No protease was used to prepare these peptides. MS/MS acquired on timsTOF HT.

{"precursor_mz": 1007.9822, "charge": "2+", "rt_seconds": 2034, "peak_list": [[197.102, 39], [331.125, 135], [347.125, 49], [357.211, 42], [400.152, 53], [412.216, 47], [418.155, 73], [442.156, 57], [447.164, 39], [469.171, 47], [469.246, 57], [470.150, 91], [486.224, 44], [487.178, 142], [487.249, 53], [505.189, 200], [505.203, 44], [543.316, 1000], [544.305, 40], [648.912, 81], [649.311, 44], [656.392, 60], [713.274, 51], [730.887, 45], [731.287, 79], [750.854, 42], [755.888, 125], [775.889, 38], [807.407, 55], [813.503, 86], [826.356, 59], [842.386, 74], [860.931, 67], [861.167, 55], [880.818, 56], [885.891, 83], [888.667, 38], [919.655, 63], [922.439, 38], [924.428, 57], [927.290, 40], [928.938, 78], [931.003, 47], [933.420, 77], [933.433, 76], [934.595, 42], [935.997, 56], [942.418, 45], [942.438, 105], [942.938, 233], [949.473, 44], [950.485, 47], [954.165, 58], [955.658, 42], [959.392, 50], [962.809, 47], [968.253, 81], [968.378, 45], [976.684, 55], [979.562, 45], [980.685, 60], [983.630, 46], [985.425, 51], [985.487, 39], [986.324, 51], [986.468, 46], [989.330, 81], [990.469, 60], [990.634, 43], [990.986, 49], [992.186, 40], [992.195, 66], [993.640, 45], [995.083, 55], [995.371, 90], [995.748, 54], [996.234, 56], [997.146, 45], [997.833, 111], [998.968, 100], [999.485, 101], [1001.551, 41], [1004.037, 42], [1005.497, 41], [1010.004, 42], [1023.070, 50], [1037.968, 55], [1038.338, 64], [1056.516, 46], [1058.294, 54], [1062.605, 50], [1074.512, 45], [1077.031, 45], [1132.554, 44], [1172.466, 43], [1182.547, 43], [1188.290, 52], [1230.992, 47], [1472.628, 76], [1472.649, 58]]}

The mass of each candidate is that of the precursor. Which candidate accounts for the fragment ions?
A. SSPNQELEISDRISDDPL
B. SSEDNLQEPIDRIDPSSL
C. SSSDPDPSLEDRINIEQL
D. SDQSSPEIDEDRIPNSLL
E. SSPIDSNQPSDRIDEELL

D fits best.

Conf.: very high, 99%
Peak identities: 331.125 b3+ | 400.152 b4-H2O+ | 412.216 int(IPNS) | 418.155 b4+ | 487.178 b5-H2O+ | 505.189 b5+ | 543.316 y5+ | 656.392 y6+ | 713.274 b7-H2O+ | 731.287 b7+ | 755.888 y13++ | 826.356 b8-H2O+ | 842.386 b15++ | 885.891 b16++ | 933.433 b17-H2O++ | 942.438 b17++ | 942.938 b17++ isotope | 959.392 b9+ | 998.968 parent-H2O++ | 999.485 parent-NH3++ | 1472.649 b13+